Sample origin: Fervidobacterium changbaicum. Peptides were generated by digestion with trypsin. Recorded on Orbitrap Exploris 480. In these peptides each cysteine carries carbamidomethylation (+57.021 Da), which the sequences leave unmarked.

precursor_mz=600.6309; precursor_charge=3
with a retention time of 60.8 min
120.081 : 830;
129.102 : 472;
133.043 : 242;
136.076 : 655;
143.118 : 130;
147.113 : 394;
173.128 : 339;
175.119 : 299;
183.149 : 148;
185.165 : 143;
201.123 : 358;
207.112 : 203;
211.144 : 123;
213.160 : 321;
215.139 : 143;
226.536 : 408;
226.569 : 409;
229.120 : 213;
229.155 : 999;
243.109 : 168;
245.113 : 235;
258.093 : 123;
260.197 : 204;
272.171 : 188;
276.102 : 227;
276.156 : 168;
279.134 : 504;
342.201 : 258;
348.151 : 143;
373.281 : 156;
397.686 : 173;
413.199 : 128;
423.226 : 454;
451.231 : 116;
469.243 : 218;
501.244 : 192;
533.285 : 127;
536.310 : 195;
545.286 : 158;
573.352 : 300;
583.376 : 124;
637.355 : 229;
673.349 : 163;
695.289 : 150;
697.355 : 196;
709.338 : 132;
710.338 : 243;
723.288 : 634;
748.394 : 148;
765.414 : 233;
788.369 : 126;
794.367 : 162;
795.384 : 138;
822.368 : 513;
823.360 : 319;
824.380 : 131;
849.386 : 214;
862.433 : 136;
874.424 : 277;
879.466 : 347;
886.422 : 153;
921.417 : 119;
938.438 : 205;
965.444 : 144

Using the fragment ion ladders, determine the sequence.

The precursor's neutral mass is 1798.871 Da, given m/z 600.6309 and charge 3+.

y ladder from the C-terminus, baseline water + proton = 19.018:
y1 147.113: +128.095 = K
y2 276.156: +129.043 = E
y3 423.226: +147.070 = F
y4 536.310: +113.084 = L/I
y5 637.355: +101.045 = T
y6 765.414: +128.059 = Q
y7 879.466: +114.052 = N
The last y ion falls 920.41 short of MH+, which corresponds to residues left unassigned

Start at 1.007 (a proton) and follow the b series from the N-terminus:
b(n) 723.288: +722.281 = residues left unassigned
b(n) 822.368: +99.080 = V
b(n) 921.417: +99.049 = V

So far the sequence reads (722.281 Da)VVNQTLFEK, with masses in place of the unread parts. L stands for leucine or isoleucine, which have the same mass.

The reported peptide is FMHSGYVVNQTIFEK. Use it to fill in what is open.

FMHSGY accounts for the 722.281 gap (calc. 722.285).
The peptide's calculated mass is 1798.871 Da.

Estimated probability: 99%
Assignments:
120.081  imm F
129.102  y(1)-H2O
136.076  imm Y
147.113  y(1)
276.156  y(2)
423.226  y(3)
536.310  y(4)
637.355  y(5)
723.288  b(6)
748.394  y(6)-NH3
765.414  y(6)
794.367  a(7)
822.368  b(7)
862.433  y(7)-NH3
879.466  y(7)
921.417  b(8)